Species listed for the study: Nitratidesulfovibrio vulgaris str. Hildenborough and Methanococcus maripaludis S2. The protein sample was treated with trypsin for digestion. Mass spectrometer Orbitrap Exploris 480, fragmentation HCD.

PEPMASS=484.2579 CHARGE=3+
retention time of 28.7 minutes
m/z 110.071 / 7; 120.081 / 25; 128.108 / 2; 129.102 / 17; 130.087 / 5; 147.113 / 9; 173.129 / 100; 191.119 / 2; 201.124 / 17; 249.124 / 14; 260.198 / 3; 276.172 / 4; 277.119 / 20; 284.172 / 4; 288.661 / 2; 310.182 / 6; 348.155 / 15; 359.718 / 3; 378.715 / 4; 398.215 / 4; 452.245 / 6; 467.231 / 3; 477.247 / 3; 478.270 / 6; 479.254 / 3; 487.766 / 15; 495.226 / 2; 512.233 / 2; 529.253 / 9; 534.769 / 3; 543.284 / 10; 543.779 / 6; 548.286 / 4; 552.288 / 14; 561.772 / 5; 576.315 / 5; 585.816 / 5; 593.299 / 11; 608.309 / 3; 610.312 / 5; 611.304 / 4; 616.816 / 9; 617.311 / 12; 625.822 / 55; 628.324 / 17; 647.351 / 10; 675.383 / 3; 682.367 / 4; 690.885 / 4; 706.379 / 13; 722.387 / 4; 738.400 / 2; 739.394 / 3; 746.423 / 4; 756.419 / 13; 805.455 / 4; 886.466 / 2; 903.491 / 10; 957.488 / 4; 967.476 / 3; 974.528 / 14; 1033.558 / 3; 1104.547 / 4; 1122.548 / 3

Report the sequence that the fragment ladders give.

The precursor is at m/z 484.2579, its charge is 3+, and its neutral mass is 1449.752 Da.

y series | from C-terminus | start H2O + H+ (19.018):
y1 147.113: +128.095 = K
y2 284.172: +137.059 = H
y3 398.215: +114.043 = N
y4 529.253: +131.038 = M
y5 628.324: +99.071 = V
y6 756.419: +128.095 = K
y7 903.491: +147.072 = F
y8 974.528: +71.037 = A
Subtract the last y ion from the whole peptide (MH+): 476.23 = a stretch that the mass alone does not identify

Combined: [gap 476.23]AFKVMNHK. These steps give only the mass of each gap.

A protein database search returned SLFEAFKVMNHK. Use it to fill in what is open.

476.23 Da is SLFE, whose residues add up to 476.227.
The whole peptide comes to 1449.744 Da, against 1449.752 measured.

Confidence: 0.99
Peak identities:
imm H 110.071
imm F 120.081
y1-H2O 129.102
y1-NH3 130.087
y1 147.113
a2 173.129
b2 201.124
FE-CO internal 249.124
FK internal 276.172
FE internal 277.119
y2 284.172
FEA internal 348.155
y6++ 378.715
y3 398.215
y7++ 452.245
y8-NH3++ 479.254
y8++ 487.766
FEAF internal 495.226
y4-NH3 512.233
y4 529.253
y9-H2O++ 543.284
y9-NH3++ 543.779
y9++ 552.288
y5-NH3 611.304
y10-H2O++ 616.816
y10-NH3++ 617.311
y10++ 625.822
y5 628.324
y11++ 682.367
y6-NH3 739.394
y6 756.419
y7-NH3 886.466
y7 903.491
y8 974.528
Likely also present: APLHEVVLDMSIK (3+, m/z 484.60): y2 260.198, y4 478.270, b5 548.286, y5 593.299, b6 647.351, y6 706.379, b7 746.423, y7 805.455, y9 1033.558